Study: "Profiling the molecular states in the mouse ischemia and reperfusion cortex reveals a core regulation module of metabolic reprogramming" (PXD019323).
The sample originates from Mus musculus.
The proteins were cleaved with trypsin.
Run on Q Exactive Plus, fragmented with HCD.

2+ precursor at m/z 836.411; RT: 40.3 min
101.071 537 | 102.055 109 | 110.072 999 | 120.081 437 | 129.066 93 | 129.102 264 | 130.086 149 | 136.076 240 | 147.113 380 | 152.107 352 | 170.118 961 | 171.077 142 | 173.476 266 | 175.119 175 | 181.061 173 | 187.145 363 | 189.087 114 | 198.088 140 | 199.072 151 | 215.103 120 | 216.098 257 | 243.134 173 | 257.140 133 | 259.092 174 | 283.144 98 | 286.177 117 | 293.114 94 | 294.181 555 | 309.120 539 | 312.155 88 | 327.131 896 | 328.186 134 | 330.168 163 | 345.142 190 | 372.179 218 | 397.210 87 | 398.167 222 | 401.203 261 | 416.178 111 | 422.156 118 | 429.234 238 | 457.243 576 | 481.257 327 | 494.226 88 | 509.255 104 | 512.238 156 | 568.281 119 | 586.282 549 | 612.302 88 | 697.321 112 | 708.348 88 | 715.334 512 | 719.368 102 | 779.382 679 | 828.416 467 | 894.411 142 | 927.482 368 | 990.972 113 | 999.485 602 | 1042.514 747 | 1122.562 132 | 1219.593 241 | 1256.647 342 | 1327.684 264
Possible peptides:
1. ESQAK(hib)DVIEEYFK (90%)
Modified residues: hydroxyisobutyrylation on K5; Share of listed intensity explained: 60%; Cleavages seen: 10 of 12; From protein: Small ribosomal subunit protein eS12 (Rps12, P63323); Species: Mus musculus
Marked peaks: 101.071 Imm-Q, 102.055 a1, 120.081 Imm-F, 129.102 y1-H2O, 130.086 y1-NH3, 136.076 Imm-Y, 147.113 y1, 189.087 a2, 198.088 int. SQ-H2O, 199.072 b2-H2O, 215.103 int. DV, 216.098 int. SQ, 243.134 int. IE, 259.092 int. EE, 286.177 int. AK(hib), 293.114 int. EY, 294.181 y2, 327.131 b3-H2O, 328.186 int. DVI, 330.168 int. K(hib)D, 345.142 b3, 372.179 int. IEE, 398.167 b4-H2O, 401.203 int. AK(hib)D, 416.178 b4, 422.156 int. EEY, 429.234 int. K(hib)DV, 457.243 y3, 568.281 y4-H2O, 586.282 y4, 612.302 b5-H2O, 697.321 y5-H2O, 715.334 y5, 719.368 y11-H2O^2, 828.416 y6, 927.482 y7, 1042.514 y8, 1256.647 y9, 1327.684 y10